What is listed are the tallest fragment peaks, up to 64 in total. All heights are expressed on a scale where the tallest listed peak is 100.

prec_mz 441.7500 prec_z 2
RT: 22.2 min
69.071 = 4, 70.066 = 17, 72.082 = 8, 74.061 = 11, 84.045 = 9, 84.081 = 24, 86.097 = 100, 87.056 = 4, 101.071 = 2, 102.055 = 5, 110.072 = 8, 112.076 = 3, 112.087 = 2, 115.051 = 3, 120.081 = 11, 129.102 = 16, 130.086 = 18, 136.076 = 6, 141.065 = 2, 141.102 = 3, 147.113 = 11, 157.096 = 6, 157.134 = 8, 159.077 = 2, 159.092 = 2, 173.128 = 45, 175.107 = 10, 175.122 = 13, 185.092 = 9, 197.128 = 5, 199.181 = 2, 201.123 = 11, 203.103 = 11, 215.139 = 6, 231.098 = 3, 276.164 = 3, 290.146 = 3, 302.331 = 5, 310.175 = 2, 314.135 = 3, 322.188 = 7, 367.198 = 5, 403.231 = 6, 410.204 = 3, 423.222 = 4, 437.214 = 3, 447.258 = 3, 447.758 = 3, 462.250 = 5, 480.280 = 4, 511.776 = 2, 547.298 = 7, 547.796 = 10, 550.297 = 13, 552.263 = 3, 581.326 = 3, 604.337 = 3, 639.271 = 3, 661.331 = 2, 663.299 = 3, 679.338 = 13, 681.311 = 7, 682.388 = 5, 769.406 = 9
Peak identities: 74.061 is imm T; 84.081 is imm K-NH3; 86.097 is imm L/I; 129.102 is y1-H2O; 130.086 is y1-NH3; 136.076 is imm Y; 147.113 is y1; 173.128 is a2; 175.107 is int TT-CO; 185.092 is int TT-H2O; 197.128 is int TL-H2O; 201.123 is b2; 203.103 is int TT; 215.139 is int TL; 310.175 is y2; 367.198 is y3; 480.280 is y4; 581.326 is y5; 769.406 is y7
Candidate: ISTTLGYK
How sure: 99%
Formula: C40H67N9O13 | Monoisotopic mass: 881.4858 Da | Bond coverage: 7 of 7 | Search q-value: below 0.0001 | Measured neutral mass: 881.485 Da | Order not fixed by the main ion series: none

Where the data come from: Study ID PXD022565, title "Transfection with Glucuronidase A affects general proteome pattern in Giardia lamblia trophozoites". The sample derives from Giardia duodenalis assemblage B. The sample: strain: WBC6; material: trophozoites; genotype: wild type (untransfected); medium: modified TYI-S-33. Peptides were generated by digestion with trypsin. MS instrument: Q Exactive HF | fragmentation: HCD.